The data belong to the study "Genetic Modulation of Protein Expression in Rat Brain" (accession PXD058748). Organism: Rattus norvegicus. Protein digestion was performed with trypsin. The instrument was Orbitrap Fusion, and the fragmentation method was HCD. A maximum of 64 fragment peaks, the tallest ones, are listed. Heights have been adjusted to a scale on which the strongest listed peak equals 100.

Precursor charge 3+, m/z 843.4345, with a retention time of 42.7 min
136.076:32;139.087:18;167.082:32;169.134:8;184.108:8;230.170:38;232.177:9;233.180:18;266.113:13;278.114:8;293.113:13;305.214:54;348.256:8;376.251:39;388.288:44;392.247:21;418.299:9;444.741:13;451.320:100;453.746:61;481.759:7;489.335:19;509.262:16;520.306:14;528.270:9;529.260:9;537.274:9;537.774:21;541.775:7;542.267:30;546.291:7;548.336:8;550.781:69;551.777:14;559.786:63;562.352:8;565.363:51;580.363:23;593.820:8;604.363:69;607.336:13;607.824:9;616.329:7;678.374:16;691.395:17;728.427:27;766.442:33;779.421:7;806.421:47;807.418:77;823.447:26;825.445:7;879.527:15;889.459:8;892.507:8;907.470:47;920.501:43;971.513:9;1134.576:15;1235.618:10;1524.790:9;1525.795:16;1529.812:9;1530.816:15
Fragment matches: 136.076 [imm. Y]; 305.214 [cleaved tag]; 348.256 [a1]; 376.251 [b1]; 451.320 [y1]; 489.335 [b2]; 548.336 [y2-NH3]; 565.363 [y2]; 604.363 [b3]; 691.395 [b4]; 728.427 [y3]; 779.421 [y10-H2O(2+)]; 806.421 [b5]; 825.445 [y4-NH3]; 889.459 [b6-CH4SO]; 971.513 [y5]; 1134.576 [y6]
Likeliest peptide: [TMTpro]-ALDSDM[Oxidation]QTLVYENYNK[TMTpro]
How sure: high
Modified residues: a TMTpro tag on the N-terminus, oxidation on M6 and a TMTpro tag on K16 | Calculated mass: 2527.2762 Da | Error: +2.2 ppm | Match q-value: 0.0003 | Order not fixed by the main ion series: M6-V10, E12-N13